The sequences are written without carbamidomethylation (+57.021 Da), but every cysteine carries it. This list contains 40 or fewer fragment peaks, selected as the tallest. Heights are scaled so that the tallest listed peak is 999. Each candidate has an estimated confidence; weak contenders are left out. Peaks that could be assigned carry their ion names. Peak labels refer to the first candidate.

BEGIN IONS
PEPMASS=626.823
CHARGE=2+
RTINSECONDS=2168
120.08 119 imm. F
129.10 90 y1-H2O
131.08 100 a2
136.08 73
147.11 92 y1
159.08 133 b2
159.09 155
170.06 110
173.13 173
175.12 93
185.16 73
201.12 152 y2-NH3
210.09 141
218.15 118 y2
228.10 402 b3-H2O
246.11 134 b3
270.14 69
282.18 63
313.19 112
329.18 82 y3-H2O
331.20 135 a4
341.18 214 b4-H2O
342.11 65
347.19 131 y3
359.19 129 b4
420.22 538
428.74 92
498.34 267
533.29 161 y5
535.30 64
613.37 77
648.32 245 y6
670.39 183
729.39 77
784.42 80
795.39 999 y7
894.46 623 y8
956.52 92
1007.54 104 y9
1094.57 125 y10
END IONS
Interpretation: ASSLVFDSVEAK
Match probability: 0.99
PTMs: none
Formula: C55H89N13O20
Theoretical neutral mass: 1251.6347 Da
Matched intensity: 62%
Cleavages seen: 9 of 11
Neutral mass: 1251.631 Da
Order taken from the database: A1-S2, S8-V9

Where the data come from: The enzyme used for digestion was trypsin. These are HCD spectra acquired on Orbitrap Exploris 480.